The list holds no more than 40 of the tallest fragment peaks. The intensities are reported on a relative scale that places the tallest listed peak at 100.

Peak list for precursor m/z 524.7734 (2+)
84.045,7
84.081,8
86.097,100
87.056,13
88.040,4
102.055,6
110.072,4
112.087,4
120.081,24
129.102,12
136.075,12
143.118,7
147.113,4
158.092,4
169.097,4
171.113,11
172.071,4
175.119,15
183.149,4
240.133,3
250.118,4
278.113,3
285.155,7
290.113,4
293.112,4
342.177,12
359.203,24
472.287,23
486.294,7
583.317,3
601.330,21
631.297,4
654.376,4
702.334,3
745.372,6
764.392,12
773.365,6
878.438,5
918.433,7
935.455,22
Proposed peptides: {"IGNYEIPSR": "99%"}
Molecular formula: C46H73N13O15 | Precursor mass error: -2.5 ppm | Intensity explained: 77% | Bond coverage: 7 of 8 | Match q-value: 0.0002
Peak assignments:
84.045,7 (imm(E-H2O))
84.081,8 (n/a)
86.097,100 (imm(L/I))
87.056,13 (imm(N))
88.040,4 (n/a)
102.055,6 (imm(E))
110.072,4 (n/a)
112.087,4 (imm(R-NH3))
120.081,24 (n/a)
129.102,12 (n/a)
136.075,12 (imm(Y))
143.118,7 (a2)
147.113,4 (n/a)
158.092,4 (y1-NH3)
169.097,4 (n/a)
171.113,11 (b2)
172.071,4 (int. GN)
175.119,15 (y1)
183.149,4 (n/a)
240.133,3 (n/a)
250.118,4 (int. NY-CO)
278.113,3 (int. NY)
285.155,7 (b3)
290.113,4 (n/a)
293.112,4 (int. YE)
342.177,12 (y3-NH3)
359.203,24 (y3)
472.287,23 (y4)
486.294,7 (n/a)
583.317,3 (y5-H2O)
601.330,21 (y5)
631.297,4 (n/a)
654.376,4 (n/a)
702.334,3 (n/a)
745.372,6 (n/a)
764.392,12 (y6)
773.365,6 (n/a)
878.438,5 (y7)
918.433,7 (y8-NH3)
935.455,22 (y8)

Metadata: Protease: trypsin. Acquired on Q Exactive with HCD.